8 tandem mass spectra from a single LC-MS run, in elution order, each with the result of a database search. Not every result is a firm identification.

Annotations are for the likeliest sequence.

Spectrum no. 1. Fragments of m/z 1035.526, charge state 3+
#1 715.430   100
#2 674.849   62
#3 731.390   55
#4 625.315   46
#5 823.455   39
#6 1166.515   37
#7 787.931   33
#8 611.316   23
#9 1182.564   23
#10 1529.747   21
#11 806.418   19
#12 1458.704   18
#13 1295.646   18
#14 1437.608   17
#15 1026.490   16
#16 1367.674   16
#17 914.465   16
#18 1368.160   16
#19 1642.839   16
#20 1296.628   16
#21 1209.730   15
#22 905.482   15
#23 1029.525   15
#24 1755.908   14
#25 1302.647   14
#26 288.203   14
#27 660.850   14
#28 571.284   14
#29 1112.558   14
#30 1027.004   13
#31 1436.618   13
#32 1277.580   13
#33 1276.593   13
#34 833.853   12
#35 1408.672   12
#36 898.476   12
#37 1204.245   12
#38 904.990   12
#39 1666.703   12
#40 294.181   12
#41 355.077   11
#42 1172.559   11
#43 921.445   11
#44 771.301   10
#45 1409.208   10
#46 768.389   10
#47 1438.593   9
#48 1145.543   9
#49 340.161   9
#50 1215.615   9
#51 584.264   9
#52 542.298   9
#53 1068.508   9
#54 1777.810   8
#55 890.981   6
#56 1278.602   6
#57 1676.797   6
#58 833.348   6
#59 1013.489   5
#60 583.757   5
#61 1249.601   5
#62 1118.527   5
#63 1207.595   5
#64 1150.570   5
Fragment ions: y2 +LR 288.203 | y6 806.418 | y7 +D 921.445 | y8 +F 1068.508 | y9 +N 1182.564 | y10 +L 1295.646 | y11 +Y 1458.704 | y12 +A 1529.747 | y13 +L 1642.839 | y14 +I 1755.908 | b11 1112.558 | b12 +H 1249.601 | b12²⁺ 625.315 | b13²⁺ +V 674.849 | b14²⁺ +I 731.390 | b15²⁺ +L 787.931 | b16²⁺ +A 823.455 | b17²⁺ +Y 904.990 | y10-NH3 1278.602 | precursor-NH3³⁺ 1029.525
Peptide: AIGNAGLRAC[+57.0215]QHVILAYLNFDKC[+57.0215]TELR isolated at M+1
Reliability: fairly confident
Order not fixed by the main ion series: A1-Q11, K22-E25, L26-R27

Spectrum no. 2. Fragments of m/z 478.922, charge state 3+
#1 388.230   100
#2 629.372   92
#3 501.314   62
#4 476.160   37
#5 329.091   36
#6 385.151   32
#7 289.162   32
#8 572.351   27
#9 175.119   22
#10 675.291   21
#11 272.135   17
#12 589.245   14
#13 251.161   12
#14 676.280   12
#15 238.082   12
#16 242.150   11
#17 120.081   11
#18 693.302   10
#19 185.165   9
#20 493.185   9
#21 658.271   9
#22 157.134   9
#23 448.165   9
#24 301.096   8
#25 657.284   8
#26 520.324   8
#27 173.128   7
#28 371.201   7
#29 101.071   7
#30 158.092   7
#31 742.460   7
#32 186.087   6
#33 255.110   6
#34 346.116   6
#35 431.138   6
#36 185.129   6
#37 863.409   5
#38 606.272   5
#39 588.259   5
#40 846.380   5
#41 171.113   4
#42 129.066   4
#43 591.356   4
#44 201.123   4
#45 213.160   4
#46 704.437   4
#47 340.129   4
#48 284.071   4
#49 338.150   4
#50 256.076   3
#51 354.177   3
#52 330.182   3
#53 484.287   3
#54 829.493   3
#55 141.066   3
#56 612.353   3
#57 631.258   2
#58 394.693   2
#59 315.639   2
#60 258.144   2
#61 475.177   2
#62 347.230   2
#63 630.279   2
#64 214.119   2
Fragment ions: y1 +R 175.119 | y2 +N 289.162 | y3 +V 388.230 | y4 +L 501.314 | y4²⁺ 251.161 | y5 +A 572.351 | y6 +G 629.372 | y7 +L 742.460 | y8 +S 829.493 | b1 +[+57.0215]-Q 186.087 | b2 +C[+57.0215] 346.116 | b3 +F 493.185 | b4 +L 606.272 | b5 +S 693.302 | b7 +LG 863.409 | y2-NH3 272.135 | y3-NH3 371.201 | y4-NH3 484.287 | b2-NH3 329.091 | b3-H2O 475.177 | b3-NH3 476.160 | b4-H2O 588.259 | b4-NH3 589.245 | b5-H2O 675.291 | b5-NH3 676.280 | b7-NH3 846.380 | a1 158.092 | int. GA 129.066 | int. AL-CO 157.134 | int. LG 171.113 | int. LS-CO 173.128 | int. AL 185.129 | int. LV-CO 185.165 | int. LS 201.123 | int. LV 213.160 | int. VN 214.119 | int. LGA 242.150 | int. SLG 258.144 | Imm-Q 101.071 | Imm-F 120.081
Peptide: [+57.0215]-QC[+57.0215]FLSLGALVNR
Reliability: leaning

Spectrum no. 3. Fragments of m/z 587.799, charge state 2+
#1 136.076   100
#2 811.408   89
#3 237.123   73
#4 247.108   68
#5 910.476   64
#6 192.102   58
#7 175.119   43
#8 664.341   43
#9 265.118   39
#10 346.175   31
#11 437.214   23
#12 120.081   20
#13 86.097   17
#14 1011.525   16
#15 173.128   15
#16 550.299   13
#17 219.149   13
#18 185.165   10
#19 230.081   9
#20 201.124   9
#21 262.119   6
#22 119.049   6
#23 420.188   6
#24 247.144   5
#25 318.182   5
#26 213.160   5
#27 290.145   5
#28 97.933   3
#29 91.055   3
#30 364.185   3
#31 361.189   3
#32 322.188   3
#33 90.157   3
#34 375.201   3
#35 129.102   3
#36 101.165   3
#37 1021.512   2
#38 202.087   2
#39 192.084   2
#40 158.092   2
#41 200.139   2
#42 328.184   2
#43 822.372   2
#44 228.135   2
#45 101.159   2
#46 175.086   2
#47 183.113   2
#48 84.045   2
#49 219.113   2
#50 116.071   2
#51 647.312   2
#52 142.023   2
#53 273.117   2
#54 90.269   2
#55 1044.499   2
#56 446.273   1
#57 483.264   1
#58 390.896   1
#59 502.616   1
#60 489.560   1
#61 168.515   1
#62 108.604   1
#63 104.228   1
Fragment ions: y1 +R 175.119 | y2 +D 290.145 | y3 +F 437.214 | y4 +L 550.299 | y5 +N 664.341 | y6 +F 811.408 | y7 +V 910.476 | y8 +T 1011.525 | b2 +YT 265.118 | b3 +V 364.185 | y1-NH3 158.092 | y2-NH3 273.117 | y3-NH3 420.188 | y5-NH3 647.312 | b2-H2O 247.108 | b3-H2O 346.175 | a2 237.123 | int. TV-CO 173.128 | int. TV-H2O 183.113 | int. NL-CO 200.139 | int. TV 201.124 | int. VF-CO 219.149 | int. NL 228.135 | int. VF 247.144 | int. FN 262.119 | int. VFN 361.189 | int. FNL 375.201 | Imm-L/I 86.097 | Imm-F 120.081 | Imm-Y 136.076
Peptide: YTVFNLFDR
Reliability: leaning

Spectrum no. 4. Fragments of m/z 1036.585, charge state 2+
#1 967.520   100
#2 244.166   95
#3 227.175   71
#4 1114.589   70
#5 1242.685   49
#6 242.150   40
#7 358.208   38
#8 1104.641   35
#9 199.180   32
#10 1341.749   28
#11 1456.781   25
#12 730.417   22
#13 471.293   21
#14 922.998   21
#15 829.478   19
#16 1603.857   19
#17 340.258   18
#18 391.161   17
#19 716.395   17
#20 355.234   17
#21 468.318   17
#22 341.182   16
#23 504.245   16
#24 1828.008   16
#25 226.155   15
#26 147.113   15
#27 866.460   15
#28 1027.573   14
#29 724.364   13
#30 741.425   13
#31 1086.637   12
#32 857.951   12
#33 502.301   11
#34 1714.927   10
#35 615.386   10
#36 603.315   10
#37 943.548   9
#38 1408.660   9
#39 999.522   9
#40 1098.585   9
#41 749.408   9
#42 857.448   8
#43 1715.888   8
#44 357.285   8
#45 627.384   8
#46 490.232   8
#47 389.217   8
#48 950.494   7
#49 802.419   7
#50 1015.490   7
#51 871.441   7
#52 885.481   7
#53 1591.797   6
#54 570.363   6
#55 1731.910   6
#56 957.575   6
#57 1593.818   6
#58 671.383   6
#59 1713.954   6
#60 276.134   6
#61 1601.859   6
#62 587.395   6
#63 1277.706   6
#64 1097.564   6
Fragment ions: y1 +K 147.113 | y2 +P 244.166 | y3 +N 358.208 | y4 +L 471.293 | y5 +V 570.363 | y6 +G 627.384 | y7 +N 741.425 | y9 +PE 967.520 | y10 +F 1114.589 | y11 +K 1242.685 | y12 +V 1341.749 | y12²⁺ 671.383 | y13 +D 1456.781 | y14 +F 1603.857 | y15 +Q 1731.910 | y15²⁺ 866.460 | y16²⁺ +I 922.998 | b2 +LL 227.175 | b3 +I 340.258 | b4 +Q 468.318 | b5 +F 615.386 | b6 +D 730.417 | b7 +V 829.478 | b8 +K 957.575 | b9 +F 1104.641 | b15 1713.954 | b16 +N 1828.008 | y2-H2O 226.155 | y3-NH3 341.182 | y9-NH3 950.494 | y10-NH3 1097.564 | y15-H2O²⁺ 857.448 | y15-NH3²⁺ 857.951 | b9-H2O 1086.637 | a2 199.180 | a5 587.395 | precursor-NH3²⁺ 1027.573 | int. IQ 242.150 | int. QF 276.134 | int. LIQ 355.234 | int. IQF 389.217 | int. QFD 391.161 | int. QFDV 490.232 | int. LIQF 502.301 | int. IQFD 504.245
Peptide: LLIQFDVKFPENGVLNPK isolated at M+1
Reliability: confident
Order not fixed by the main ion series: P10-E11

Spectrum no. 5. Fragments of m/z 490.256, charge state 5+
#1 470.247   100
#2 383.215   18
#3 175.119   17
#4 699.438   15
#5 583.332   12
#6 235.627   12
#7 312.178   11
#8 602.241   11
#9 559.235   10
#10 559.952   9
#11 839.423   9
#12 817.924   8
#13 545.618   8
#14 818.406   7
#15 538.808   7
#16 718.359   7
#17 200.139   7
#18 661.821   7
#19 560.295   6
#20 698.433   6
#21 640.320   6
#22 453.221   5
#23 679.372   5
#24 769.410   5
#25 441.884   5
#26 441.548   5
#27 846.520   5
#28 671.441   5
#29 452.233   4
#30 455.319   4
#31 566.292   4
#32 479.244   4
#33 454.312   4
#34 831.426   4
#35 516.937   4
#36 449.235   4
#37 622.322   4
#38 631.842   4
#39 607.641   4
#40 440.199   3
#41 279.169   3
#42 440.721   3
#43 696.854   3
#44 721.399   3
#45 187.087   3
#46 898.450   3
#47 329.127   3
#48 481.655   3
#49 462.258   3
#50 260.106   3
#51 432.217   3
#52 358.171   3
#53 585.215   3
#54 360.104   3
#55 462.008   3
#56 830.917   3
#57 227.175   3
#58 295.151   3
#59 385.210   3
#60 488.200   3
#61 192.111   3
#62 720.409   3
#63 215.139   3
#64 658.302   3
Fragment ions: y1 +R 175.119 | y2 +H 312.178 | y3 +A 383.215 | y3²⁺ 192.111 | y4 +S 470.247 | y4²⁺ 235.627 | y5 +I 583.332 | y6 +W 769.410 | y6²⁺ 385.210 | y7 +E 898.450 | b12³⁺ 441.884 | y2-NH3 295.151 | y4-H2O 452.233 | y4-NH3 453.221 | y7-H2O²⁺ 440.721 | b15-H2O²⁺ 830.917 | int. LL 227.175 | int. DED 360.104 | b15-H2O²⁺+i 831.426
Peptide: ARDEDVKEGLGH[+15.9949]LLEWISAHR
Reliability: doubtful

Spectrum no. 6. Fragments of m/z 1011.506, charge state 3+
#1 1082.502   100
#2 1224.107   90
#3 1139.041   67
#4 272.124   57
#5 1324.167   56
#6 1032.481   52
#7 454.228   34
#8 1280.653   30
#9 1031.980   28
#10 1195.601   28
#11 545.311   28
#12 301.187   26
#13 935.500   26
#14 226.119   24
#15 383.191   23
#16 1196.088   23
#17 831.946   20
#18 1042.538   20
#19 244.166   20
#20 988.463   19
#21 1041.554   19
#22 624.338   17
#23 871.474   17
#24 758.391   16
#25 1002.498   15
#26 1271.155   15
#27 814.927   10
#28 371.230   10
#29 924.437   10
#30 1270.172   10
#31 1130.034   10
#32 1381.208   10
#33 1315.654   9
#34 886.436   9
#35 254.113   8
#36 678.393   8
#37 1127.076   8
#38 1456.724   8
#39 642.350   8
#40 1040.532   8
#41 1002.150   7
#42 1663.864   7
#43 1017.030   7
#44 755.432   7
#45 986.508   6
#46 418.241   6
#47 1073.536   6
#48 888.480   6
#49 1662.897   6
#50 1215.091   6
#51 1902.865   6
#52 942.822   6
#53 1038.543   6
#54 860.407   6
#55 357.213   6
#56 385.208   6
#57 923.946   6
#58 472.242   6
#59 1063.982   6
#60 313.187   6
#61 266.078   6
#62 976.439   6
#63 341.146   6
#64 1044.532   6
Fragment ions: y2 +PK 244.166 | y3 +G 301.187 | y5 +ML 545.311 | y8 +PED 886.436 | y9 +R 1042.538 | y12 +EWV 1456.724 | y15²⁺ +QFD 923.946 | y16²⁺ +E 988.463 | y17²⁺ +S 1031.980 | y18²⁺ +T 1082.502 | y19²⁺ +L 1139.041 | y20²⁺ +L 1195.601 | y21²⁺ +G 1224.107 | y22²⁺ +L 1280.653 | y23²⁺ +S 1324.167 | b3 +EAA 272.124 | b4 +I 385.208 | b5 +S 472.242 | b7 +LG 642.350 | b8 +L 755.432 | b19²⁺ 1073.536 | y19-H2O²⁺ 1130.034 | y21-H2O²⁺ 1215.091 | y23-NH3²⁺ 1315.654 | b3-H2O 254.113 | b5-H2O 454.228 | b7-H2O 624.338 | a4 357.213 | int. ISLG 371.230 | y17²⁺+i 1032.481
Peptide: EAAISLGLLTSEQFDEWVRPEDMLGPK isolated at M+1
Reliability: confident
Order not fixed by the main ion series: E1-A3, Q13-D15, E16-V18, P20-D22, M23-L24, P26-K27

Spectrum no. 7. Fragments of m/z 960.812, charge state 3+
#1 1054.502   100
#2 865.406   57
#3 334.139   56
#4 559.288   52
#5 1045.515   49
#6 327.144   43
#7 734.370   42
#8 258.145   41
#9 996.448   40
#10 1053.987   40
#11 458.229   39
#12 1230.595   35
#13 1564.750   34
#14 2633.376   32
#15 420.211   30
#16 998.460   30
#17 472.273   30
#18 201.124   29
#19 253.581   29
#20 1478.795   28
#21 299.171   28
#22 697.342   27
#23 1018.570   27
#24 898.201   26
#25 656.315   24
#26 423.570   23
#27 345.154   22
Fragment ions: y4 420.211 | y7 +NTV 734.370 | y8 +M 865.406 | y9 +M 996.448 | b3 +ASW 345.154 | b5 +IT 559.288 | y2-NH3 201.124 | b3-H2O 327.144
Peptide: ASWITPVPGGVGPMTVAM[+15.9949]LMMNTVDSAK isolated at M+3
Reliability: doubtful
Close rivals: ASWITPVPGGVGPM[+15.9949]TVAMLMMNTVDSAK isolated at M+3, doubtful; ASWITPVP[+15.9949]GGVGPMTVAMLMMNTVDSAK isolated at M+3, doubtful
Too few site-determining ions to place the modification firmly.

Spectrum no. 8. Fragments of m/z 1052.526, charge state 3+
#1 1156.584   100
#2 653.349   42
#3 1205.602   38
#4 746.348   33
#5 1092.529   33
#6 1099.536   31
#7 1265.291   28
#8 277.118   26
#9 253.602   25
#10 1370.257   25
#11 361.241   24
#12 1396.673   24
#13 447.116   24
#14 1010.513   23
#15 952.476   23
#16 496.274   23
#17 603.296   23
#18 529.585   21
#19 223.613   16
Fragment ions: y3 +LTK 361.241 | y5 +YE 653.349 | y10 1156.584 | b6 746.348 | b9 +FAQ 1092.529 | b10 +L 1205.602 | int. EF 277.118
Peptide: IFNNQEFAQLLSQSVNYGFEAVYELTK isolated at M+3
Reliability: tentative

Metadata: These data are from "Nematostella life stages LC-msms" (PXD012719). Sample origin: Nematostella vectensis. Enzyme: trypsin. The spectra come from Q Exactive, and fragmentation was by HCD.